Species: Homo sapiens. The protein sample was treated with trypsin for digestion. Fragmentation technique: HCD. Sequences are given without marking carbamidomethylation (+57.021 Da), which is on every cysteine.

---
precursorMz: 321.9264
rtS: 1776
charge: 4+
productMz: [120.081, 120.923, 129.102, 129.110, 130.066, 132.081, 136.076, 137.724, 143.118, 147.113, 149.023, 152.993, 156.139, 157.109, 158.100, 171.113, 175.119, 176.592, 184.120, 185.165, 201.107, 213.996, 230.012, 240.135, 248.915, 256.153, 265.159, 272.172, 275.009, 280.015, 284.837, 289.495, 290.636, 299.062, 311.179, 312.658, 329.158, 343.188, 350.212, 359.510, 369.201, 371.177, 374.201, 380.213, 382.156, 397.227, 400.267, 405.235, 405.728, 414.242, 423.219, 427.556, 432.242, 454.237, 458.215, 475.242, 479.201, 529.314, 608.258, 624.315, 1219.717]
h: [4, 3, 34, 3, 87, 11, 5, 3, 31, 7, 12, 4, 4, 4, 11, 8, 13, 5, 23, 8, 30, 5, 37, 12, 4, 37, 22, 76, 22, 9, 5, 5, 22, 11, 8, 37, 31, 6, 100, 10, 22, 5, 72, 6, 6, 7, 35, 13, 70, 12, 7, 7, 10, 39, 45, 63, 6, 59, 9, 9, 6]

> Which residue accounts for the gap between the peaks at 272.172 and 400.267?
The gap comes to 128.095. The residue that fits is lysine (K), residue mass 128.095.

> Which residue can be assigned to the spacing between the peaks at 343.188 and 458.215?
gap=115.027; residue=aspartate (D); residue mass=115.027

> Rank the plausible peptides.
RWDQGLEKPR - confident

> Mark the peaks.
y6++ 350.21
y2 272.17
y7-NH3++ 405.73
y4 529.31
b3 458.22
y4-H2O++ 256.15
y3 400.27
y4++ 265.16
y1 175.12
y7-H2O++ 405.24
y7++ 414.24
b2 343.19
y1-H2O 157.11

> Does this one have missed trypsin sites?
Missed sites: 1, after R1.

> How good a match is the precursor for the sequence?
Theory gives m/z 321.9256; the error is then +2.4 ppm.